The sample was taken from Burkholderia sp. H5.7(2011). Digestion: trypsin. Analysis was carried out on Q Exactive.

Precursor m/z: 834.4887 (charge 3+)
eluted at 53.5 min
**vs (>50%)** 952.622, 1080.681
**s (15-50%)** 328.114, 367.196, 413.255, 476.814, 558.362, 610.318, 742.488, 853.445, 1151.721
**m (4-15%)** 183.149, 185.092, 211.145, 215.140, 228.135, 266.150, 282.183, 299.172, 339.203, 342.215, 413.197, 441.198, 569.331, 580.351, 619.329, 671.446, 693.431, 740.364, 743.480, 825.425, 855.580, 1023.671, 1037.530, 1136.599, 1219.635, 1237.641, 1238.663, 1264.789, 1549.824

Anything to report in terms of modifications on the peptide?
Nope.

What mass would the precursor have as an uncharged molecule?
Mass (neutral) 2500.444 Da, computed as (m/z − 1.00728) × 3.

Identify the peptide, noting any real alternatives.
AKGGVPDDIPSVTLAGAPLAIGQLLK - 99%

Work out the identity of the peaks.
{"183.15": "internal IP-CO", "185.09": "internal PS", "211.15": "internal IP", "215.14": "internal TL", "282.18": "internal APL", "299.17": "internal IGQ", "328.11": "internal PDD", "339.20": "internal GAPL", "342.22": "internal KGGV", "413.26": "b5", "441.20": "internal PDDI", "476.81": "y9++", "558.36": "y5", "569.33": "internal PSVTLA", "580.35": "internal PLAIGQ", "610.32": "b13-H2O++", "619.33": "b13++", "671.45": "y6", "740.36": "b8", "742.49": "y7", "853.45": "b9", "855.58": "y8", "952.62": "y9", "1023.67": "y10", "1037.53": "b11", "1080.68": "y11", "1136.60": "b12", "1151.72": "y12", "1219.64": "b13-H2O", "1237.64": "b13", "1264.79": "y13", "1549.82": "b17"}

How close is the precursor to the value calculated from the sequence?
Expected m/z 834.4828; deviation +7.1 ppm.

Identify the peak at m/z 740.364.
The ion b8 gives the peak at m/z 740.364; it corresponds to the first 8 residues (AKGGVPDD), charge 1+.